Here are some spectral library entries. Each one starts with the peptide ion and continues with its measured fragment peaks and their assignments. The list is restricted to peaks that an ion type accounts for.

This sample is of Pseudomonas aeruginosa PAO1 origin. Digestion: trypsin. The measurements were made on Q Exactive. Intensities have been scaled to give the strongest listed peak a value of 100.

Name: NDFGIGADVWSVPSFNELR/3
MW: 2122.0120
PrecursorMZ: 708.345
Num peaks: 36
157.097 3 internal PS-CO
159.091 18 Imm-W
159.112 2 internal SV-CO
175.119 10 y(1)
185.091 3 internal PS
187.107 2 internal SV
202.081 4 a(2)
230.076 10 b(2)
244.092 5 internal NE
256.107 3 internal WS-H2O
274.118 1 internal WS
288.202 10 y(2)
343.160 3 internal GADV
357.176 2 internal NEL
359.134 2 b(3)-H2O
377.145 7 b(3)
417.140 2 b(4)-NH3
417.245 3 y(3)
431.723 14 y(7)++
434.165 11 b(4)
514.263 2 y(4)-NH3
531.287 5 y(4)
547.250 6 b(5)
575.246 3 internal PSFNE
675.310 2 b(7)
678.355 9 y(5)
748.365 1 y(6)-NH3
765.387 14 y(6)
790.334 6 b(8)
844.426 5 y(7)-H2O
862.440 100 y(7)
871.389 2 b(9)-H2O
961.506 5 y(8)
1048.536 9 y(9)
1144.513 2 b(11)-H2O
1234.622 5 y(10)
Certainty: 99%

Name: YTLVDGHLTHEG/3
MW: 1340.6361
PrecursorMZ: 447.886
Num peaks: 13
187.071 85 y(2)-H2O
237.122 100 a(2)
247.108 42 b(2)-H2O
265.116 43 b(2)
342.140 78 y(3)
375.682 27 y(7)++
433.190 54 y(8)++
443.189 54 y(4)
482.728 35 y(9)++
556.268 44 y(5)
750.354 46 y(7)
865.382 68 y(8)
964.444 42 y(9)
Certainty: 99%